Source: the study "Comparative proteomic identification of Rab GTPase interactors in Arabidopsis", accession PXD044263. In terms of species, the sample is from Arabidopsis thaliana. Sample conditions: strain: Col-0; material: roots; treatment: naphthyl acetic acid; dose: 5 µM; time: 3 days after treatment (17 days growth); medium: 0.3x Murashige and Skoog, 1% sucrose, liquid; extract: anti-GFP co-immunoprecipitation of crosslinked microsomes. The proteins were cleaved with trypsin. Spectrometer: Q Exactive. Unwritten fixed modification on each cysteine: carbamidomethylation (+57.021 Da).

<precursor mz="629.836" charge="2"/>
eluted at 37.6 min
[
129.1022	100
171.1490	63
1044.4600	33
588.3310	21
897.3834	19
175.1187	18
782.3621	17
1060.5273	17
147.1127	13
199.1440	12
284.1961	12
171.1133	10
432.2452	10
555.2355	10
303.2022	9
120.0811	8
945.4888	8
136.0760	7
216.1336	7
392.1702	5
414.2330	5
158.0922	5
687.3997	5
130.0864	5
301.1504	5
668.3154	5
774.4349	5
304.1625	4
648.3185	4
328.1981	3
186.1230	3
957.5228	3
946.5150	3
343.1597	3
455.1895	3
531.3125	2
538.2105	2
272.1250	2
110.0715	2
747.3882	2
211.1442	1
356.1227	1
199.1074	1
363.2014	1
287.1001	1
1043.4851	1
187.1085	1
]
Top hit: VVDGNSVGVEGVK - 0.99
Calculated mass: 1257.6565 Da
Explained intensity: 60%
Cleavages seen: 8 of 12
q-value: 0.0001
Order taken from the database: D3-N5, G11-V12
Peaks accounted for:
[
129.1022	100 y_1-18
171.1490	63 a_2
1044.4600	33 ?
588.3310	21 y_6
897.3834	19 ?
175.1187	18 ?
782.3621	17 ?
1060.5273	17 y_11
147.1127	13 y_1
199.1440	12 b_2
284.1961	12 ?
171.1133	10 ?
432.2452	10 y_4
555.2355	10 b_6-17
303.2022	9 y_3
120.0811	8 ?
945.4888	8 ?
136.0760	7 ?
216.1336	7 ?
392.1702	5 ?
414.2330	5 y_4-18
158.0922	5 ?
687.3997	5 y_7
130.0864	5 y_1-17
301.1504	5 NSV internal
668.3154	5 ?
774.4349	5 y_8
304.1625	4 ?
648.3185	4 ?
328.1981	3 ?
186.1230	3 ?
957.5228	3 ?
946.5150	3 ?
343.1597	3 GVEG internal
455.1895	3 ?
531.3125	2 y_5
538.2105	2 ?
272.1250	2 VDG internal
110.0715	2 ?
747.3882	2 ?
211.1442	1 ?
356.1227	1 ?
199.1074	1 ?
363.2014	1 ?
287.1001	1 DGN internal
1043.4851	1 ?
187.1085	1 ?
]